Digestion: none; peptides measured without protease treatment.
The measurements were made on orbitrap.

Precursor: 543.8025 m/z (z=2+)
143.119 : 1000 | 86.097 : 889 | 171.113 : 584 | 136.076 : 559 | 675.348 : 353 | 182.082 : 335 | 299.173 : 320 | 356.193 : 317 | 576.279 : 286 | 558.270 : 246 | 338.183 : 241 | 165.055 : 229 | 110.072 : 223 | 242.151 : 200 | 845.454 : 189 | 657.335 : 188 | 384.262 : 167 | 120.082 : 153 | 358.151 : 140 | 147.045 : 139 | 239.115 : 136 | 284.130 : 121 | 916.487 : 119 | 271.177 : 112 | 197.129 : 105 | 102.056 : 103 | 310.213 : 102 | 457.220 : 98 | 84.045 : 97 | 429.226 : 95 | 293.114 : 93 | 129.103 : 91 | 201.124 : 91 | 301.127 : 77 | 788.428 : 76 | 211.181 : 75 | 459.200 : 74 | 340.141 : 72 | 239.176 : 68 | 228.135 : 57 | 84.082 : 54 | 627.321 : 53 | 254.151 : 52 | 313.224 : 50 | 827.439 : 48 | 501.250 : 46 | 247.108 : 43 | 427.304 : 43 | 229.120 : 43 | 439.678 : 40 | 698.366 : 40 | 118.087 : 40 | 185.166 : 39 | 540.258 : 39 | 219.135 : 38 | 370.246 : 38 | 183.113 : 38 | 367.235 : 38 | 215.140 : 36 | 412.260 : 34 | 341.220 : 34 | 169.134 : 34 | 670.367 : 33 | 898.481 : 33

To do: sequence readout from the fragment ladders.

Charge 2+ and m/z 543.8025 put the neutral mass of the precursor at 1085.590 Da.

y ions read from the C-terminal end; the starting point is water plus a proton (19.018):
y1 118.087: +99.069 = V
y2 219.135: +101.048 = T
y3 356.193: +137.058 = H
y5 576.279: +220.086 = maybe G + Y; order not shown
y6 675.348: +99.069 = V
y7 788.428: +113.080 = L/I
y8 845.454: +57.026 = G
y9 916.487: +71.033 = A
What is left from the last y ion to MH+: 170.11 = maybe A + V, or G + L/I; order not shown

Stepping through the b ions from the N-terminus, beginning from a proton (1.007):
b2 171.113: +170.106 = maybe A + V, or G + L/I; order not shown
b3 242.151: +71.038 = A
b4 299.173: +57.022 = G
b5 412.260: +113.087 = L/I

That gives <gap 170.106>AGLV<gap 220.086>HTV; these steps do not settle the rest. Any L could be I.

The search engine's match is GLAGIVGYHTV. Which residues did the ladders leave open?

GL accounts for the 170.106 gap (calc. 170.106).
GY accounts for the 220.086 gap (calc. 220.085).
Total: 1085.587 Da calculated, 1085.590 Da from the precursor.

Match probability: 99%
Peak identities:
  86.10 immonium L/I
  110.07 immonium H
  118.09 y1
  136.08 immonium Y
  143.12 a2
  171.11 b2
  201.12 y2-H2O
  219.14 y2
  239.12 internal HT
  242.15 b3
  271.18 a4
  299.17 b4
  338.18 y3-H2O
  341.22 internal AGIV
  356.19 y3
  358.15 internal GYH
  384.26 a5
  412.26 b5
  457.22 internal VGYH
  459.20 internal GYHT
  501.25 y4-H2O
  558.27 y5-H2O
  576.28 y5
  657.34 y6-H2O
  675.35 y6
  788.43 y7
  827.44 y8-H2O
  845.45 y8
  898.48 y9-H2O
  916.49 y9